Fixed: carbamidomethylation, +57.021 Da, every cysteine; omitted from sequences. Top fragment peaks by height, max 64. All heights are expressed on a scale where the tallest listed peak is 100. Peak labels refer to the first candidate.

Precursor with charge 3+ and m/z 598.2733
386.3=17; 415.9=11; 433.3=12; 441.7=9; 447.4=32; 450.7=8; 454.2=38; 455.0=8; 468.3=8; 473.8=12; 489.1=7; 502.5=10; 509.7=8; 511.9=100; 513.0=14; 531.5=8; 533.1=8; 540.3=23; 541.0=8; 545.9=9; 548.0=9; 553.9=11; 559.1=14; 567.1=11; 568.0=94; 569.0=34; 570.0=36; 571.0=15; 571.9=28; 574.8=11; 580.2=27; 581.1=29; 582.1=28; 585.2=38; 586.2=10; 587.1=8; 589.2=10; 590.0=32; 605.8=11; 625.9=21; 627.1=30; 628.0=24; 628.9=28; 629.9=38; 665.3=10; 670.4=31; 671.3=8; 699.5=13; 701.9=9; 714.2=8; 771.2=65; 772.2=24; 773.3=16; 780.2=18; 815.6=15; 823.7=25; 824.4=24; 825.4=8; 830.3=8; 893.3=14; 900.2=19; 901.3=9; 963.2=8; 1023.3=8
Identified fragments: 454.2 y3 | 585.2 y4 | 714.2 y5 | 771.2 y6 | 450.7 y7 2+ | 629.9 y10 2+ | 665.3 b6 | 780.2 b7 | 893.3 b8 | 447.4 b8 2+ | 511.9 b9 2+ | 540.3 b10 2+ | 670.4 b12 2+ | 823.7 b14 2+ | 455.0 y3 M+1 | 586.2 y4 M+1 | 772.2 y6 M+1
Rank 1: SPVHIMDIEGEMFCK
Conf.: very high, 99%
Monoisotopic mass: 1791.7994 Da; Mass error: -0.7 ppm; Bonds covered: 9 of 14; Observed mass: 1791.798 Da; Order taken from the database: S1-I5, F13-C14

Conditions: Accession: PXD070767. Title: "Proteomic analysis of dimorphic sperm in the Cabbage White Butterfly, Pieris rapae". Taxonomy: Pieris rapae rapae. Conditions of this sample: health: wild-caught adult male. enzyme=trypsin. MS2 spectra: CID, acquired on Orbitrap Fusion Lumos. Fragment tolerance: 0.5 m/z.